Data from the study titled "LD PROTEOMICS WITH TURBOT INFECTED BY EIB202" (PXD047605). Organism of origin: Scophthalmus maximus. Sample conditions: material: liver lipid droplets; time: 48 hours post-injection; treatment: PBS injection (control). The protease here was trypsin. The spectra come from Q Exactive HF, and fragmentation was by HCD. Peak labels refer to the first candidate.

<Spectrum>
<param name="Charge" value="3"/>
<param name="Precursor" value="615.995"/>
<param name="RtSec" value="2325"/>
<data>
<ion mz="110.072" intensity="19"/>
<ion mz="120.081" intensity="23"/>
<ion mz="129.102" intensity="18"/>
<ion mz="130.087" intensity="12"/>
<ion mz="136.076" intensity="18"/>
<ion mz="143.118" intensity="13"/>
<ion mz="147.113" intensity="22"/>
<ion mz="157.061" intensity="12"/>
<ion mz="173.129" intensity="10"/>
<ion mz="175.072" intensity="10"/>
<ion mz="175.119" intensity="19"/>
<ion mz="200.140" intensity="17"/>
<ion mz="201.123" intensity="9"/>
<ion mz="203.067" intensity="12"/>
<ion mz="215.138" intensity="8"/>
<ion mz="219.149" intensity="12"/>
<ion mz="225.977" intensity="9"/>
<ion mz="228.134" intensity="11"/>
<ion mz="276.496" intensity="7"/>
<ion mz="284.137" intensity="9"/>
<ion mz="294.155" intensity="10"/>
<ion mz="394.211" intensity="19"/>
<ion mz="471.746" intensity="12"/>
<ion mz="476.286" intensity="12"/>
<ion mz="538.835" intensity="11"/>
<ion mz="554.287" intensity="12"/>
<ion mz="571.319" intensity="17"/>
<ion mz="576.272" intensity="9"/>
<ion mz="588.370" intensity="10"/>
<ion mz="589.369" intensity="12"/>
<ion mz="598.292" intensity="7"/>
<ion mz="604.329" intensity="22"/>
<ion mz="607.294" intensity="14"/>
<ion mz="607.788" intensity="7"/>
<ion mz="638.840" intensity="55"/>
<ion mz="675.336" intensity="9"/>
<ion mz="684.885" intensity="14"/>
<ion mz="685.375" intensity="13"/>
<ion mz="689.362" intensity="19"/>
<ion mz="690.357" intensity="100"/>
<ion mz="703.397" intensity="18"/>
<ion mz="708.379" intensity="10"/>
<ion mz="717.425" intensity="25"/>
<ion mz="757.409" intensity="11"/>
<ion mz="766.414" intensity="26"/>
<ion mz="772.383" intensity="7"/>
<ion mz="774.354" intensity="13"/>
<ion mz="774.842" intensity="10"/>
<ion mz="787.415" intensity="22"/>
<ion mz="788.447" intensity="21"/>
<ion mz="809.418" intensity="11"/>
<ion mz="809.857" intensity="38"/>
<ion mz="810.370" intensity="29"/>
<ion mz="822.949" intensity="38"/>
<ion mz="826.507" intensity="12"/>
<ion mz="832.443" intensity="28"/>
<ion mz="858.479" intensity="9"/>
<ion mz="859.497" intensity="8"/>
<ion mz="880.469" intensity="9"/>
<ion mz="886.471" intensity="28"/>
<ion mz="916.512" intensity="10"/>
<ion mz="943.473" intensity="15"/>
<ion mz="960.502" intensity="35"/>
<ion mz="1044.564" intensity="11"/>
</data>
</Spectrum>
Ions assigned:
147.11: y1 +K
604.33: y5
703.40: y6 +V
832.44: y7 +E
960.50: y8 +Q
690.36: b6
787.42: b7 +P
394.21: b7(2+)
886.47: b8 +V
129.10: y1-H2O
130.09: y1-NH3
294.16: y5-NH3(2+)
685.38: y6-H2O
943.47: y8-NH3
471.75: y8-H2O(2+)
858.48: a8
120.08: immonium F
Putative peptide: RFIGTDPVQEVTEQVK
Confidence: 90%
Modifications: none
Formula: C81H132N22O27
Calculated mass: 1844.9632 Da
Bonds covered: 7 of 15
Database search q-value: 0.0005
Precursor neutral mass: 1844.963 Da
Order not fixed by the main ion series: R1-D6, T12-V15
Probable second peptide in the scan: VFAEEVQQQAQLSTIR/3 at m/z 616.33, with y1 175.12, y4 476.29, y5 589.37, b6 675.34, y6 717.43